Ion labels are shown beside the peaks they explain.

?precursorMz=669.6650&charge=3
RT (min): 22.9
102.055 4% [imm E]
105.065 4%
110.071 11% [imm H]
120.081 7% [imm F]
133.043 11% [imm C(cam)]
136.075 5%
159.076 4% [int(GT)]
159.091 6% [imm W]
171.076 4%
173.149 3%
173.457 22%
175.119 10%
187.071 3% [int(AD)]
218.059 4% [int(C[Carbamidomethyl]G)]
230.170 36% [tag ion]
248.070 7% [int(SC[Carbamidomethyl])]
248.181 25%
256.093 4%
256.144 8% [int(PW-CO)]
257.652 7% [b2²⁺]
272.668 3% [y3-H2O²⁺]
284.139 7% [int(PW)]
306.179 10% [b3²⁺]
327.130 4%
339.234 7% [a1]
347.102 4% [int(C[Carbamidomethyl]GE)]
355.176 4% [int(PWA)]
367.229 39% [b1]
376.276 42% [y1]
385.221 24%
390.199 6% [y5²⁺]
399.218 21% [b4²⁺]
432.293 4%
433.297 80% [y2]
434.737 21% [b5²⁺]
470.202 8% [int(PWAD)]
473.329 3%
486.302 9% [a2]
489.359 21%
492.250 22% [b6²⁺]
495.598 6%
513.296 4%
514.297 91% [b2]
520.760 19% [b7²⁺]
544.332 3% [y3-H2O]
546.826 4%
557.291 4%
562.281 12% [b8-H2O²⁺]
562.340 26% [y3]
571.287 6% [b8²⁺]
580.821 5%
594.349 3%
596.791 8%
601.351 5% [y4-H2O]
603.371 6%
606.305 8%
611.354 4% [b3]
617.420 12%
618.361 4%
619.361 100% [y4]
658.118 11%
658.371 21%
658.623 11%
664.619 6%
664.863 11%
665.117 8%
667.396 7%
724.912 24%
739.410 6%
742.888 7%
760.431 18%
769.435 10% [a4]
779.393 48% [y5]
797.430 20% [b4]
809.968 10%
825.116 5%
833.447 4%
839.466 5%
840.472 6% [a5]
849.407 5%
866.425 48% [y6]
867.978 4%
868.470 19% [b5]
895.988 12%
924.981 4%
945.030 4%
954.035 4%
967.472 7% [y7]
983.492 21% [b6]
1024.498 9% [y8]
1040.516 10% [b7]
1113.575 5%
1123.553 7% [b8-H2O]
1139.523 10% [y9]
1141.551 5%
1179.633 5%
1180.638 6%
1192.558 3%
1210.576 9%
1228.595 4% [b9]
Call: [TMT6plex]-HFPWADGTSC[Carbamidomethyl]GEGK[TMT6plex]
ID confidence: near certain, 99%
Modified residues: a TMT 6/10/11-plex tag on the N-terminus, carbamidomethylation on C10 and a TMT 6/10/11-plex tag on K14; Error: +0.5 ppm; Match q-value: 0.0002; Neutral mass: 2005.973 Da

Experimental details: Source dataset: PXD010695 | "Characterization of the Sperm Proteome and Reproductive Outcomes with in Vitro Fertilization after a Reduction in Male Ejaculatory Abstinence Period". Sample: Homo sapiens. Digestion protease: trypsin. Acquisition: HCD on Orbitrap Fusion.